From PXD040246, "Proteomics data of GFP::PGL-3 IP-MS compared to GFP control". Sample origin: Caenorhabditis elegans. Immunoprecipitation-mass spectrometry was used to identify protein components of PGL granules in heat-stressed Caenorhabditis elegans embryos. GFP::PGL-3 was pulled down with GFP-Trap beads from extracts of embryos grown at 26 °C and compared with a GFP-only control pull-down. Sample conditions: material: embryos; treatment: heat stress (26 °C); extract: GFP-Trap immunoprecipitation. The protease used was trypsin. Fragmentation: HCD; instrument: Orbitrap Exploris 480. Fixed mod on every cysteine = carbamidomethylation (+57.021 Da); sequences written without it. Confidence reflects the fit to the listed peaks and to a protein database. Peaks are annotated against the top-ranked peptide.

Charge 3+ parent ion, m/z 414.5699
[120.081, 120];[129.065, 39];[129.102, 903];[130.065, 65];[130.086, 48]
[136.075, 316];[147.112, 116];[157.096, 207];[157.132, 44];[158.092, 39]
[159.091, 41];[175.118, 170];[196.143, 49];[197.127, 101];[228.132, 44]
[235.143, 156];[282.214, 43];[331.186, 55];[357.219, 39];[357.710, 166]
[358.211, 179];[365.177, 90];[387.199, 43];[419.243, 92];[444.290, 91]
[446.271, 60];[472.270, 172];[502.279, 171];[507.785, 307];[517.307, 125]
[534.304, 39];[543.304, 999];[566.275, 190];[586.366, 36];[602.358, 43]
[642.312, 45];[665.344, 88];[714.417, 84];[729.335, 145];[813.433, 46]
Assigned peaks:
y1	175.118
y4	444.290
y6++	358.211
y8++	472.270
y9++	507.785
y10++	543.304
b2	157.096
b3	228.132
y1-NH3	158.092
y10-H2O++	534.304
a2	129.102
First choice: GVAAIDRDGVIR
P(correct): 99%
Mods: none
Elemental formula: C52H92N18O17
Monoisotopic mass: 1240.6888 Da
Mass error: -0.7 ppm
Intensity explained: 54%
Backbone bonds with an ion: 6 of 11
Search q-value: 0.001
Source protein: Phosphatidylinositol-3,5-bisphosphate 3-phosphatase MTMR3 (mtm-3, Q22712)
Protein positions: 721-732
Organism: Caenorhabditis elegans
Neutral mass: 1240.688 Da
Order taken from the database: G1-V2, I5-D6, R7-D8, G9-I11